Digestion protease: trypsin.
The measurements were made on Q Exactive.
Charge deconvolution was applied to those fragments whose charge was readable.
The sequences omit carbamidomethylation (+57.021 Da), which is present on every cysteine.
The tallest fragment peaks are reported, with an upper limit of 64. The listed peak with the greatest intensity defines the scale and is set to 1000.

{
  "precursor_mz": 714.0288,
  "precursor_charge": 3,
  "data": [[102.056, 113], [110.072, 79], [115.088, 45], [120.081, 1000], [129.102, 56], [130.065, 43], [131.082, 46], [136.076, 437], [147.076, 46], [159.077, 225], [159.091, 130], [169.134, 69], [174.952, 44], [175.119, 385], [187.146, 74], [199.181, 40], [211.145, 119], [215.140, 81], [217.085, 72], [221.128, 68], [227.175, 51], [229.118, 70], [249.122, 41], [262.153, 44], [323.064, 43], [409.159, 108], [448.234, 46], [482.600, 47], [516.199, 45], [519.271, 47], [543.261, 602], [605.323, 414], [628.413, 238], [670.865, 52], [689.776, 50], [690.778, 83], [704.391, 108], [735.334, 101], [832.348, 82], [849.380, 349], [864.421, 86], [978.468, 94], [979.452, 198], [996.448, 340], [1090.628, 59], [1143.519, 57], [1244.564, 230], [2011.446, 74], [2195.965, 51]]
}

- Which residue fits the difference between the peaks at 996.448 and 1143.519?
  It works out to 147.071, which fits phenylalanine (F) (residue mass 147.068).

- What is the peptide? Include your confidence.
  SAIDVSPLITFFNSEASWR
Match probability: 0.99
Lower-ranked matches: none close

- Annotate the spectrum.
  102.056: Imm-E
120.081: Imm-F
131.082: a2
159.077: b2
159.091: Imm-W
175.119: y1
199.181: int(LI-CO)
211.145: int(PL)
215.140: int(IT)
221.128: int(TF-CO)
227.175: int(LI)
229.118: int(ID)
249.122: int(TF)
448.234: y3
519.271: y4
735.334: y6
832.348: y7-NH3
849.380: y7
996.448: y8
1143.519: y9
1244.564: y10

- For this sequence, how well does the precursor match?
  Taking 714.0285 as the calculated m/z, the error equals +0.4 ppm.

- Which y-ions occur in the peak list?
  y1, y3, y4, y6, y7, y8, y9 and y10.

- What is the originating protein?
  Uncharacterized protein (Tb10.6k15.0400, Q389Y7), residues 207 to 225.